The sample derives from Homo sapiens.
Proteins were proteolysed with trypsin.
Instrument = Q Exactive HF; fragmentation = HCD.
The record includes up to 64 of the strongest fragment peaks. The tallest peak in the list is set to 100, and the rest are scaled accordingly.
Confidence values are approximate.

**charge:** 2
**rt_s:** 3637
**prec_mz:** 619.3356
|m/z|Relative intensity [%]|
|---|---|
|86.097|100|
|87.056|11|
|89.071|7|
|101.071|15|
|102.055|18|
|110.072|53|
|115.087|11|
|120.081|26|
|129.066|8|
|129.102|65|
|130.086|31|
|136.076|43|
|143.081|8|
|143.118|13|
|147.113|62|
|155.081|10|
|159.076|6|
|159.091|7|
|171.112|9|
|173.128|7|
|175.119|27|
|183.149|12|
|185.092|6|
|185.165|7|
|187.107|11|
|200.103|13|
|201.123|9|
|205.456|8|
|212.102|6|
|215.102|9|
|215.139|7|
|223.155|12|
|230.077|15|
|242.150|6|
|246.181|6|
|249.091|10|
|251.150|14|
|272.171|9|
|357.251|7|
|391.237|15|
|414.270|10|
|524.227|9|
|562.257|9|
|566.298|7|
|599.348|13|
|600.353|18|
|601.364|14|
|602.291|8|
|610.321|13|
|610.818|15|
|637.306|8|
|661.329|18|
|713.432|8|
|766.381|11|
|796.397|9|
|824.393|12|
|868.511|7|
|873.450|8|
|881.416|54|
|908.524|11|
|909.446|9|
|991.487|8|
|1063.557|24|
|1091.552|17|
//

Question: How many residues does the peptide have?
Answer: The peptide has 10 residues.

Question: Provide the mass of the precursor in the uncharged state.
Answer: Taking the proton mass 1.00728 off the m/z and then multiplying by 2 gives 1236.657 Da.

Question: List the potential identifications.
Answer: REFEVYGPIK
Certainty: 99%

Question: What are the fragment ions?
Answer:
m/z 86.10: L/I immonium
m/z 102.06: E immonium
m/z 120.08: F immonium
m/z 129.10: y1-H2O
m/z 130.09: y1-NH3
m/z 136.08: Y immonium
m/z 147.11: y1
m/z 155.08: int. GP
m/z 357.25: y3
m/z 414.27: y4
m/z 562.26: b4
m/z 610.82: p-NH3 2+
m/z 661.33: b5
m/z 796.40: a6
m/z 824.39: b6
m/z 881.42: b7
m/z 1063.56: a9
m/z 1091.55: b9

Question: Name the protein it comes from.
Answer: U1 small nuclear ribonucleoprotein 70 kDa (SNRNP70, P08621), residues 121 to 130.

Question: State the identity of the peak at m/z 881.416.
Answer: Peak at m/z 881.416, assigned b7: the first 7 residues (REFEVYG), charge 1+.